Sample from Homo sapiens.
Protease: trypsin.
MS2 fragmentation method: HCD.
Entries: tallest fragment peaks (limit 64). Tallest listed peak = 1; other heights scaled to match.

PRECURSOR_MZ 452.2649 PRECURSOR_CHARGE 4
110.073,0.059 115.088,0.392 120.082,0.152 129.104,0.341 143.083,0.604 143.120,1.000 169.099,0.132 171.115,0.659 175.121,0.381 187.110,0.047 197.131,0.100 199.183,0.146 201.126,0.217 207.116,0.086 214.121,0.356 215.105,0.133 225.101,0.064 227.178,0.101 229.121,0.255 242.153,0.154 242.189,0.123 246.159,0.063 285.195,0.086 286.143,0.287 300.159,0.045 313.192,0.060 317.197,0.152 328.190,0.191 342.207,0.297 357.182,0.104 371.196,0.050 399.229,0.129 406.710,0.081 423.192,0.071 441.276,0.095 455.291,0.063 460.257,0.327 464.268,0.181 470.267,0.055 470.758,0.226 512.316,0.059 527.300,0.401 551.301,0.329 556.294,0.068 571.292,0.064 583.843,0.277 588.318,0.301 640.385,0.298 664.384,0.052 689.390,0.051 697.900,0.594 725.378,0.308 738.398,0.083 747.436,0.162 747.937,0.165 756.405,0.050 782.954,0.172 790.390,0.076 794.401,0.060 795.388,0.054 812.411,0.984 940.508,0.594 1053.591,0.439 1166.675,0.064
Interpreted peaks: 175.12 y1; 460.26 y4; 588.32 y5; 725.38 y6; 812.41 y7; 406.71 y7++; 940.51 y8; 470.76 y8++; 1053.59 y9; 527.30 y9++; 1166.68 y10; 583.84 y10++; 640.39 y11++; 697.90 y12++; 747.44 y13++; 782.95 y14++; 171.12 b2; 242.15 b3; 313.19 b4; 571.29 y5-NH3; 794.40 y7-H2O; 795.39 y7-NH3; 689.39 y12-NH3++; 143.12 a2; 285.20 a4; 115.09 int AA-CO; 143.08 int AA; 187.11 int VD-CO; 199.18 int LI-CO; 201.13 int DL-CO; 214.12 int AAA; 215.11 int VD; 225.10 int SH; 227.18 int LI; 229.12 int DL; 242.19 int IK; 286.14 int AVD; 328.19 int VDL; 342.21 int DLI; 357.18 int AAVD; 399.23 int AVDL; 441.28 int VDLI; 455.29 int DLII; 110.07 imm(H); 747.94 y13++ M+1
Ranked matches:
1. VAAAVDLIIKSHQGLDR [firm]
Molecular formula: C79H136N24O24
Monoisotopic mass: 1805.0159 Da
Matched intensity: 84%
Protein: Fatty acid synthase (FASN, P49327)
Location: 2397-2413
Precursor neutral mass: 1805.030 Da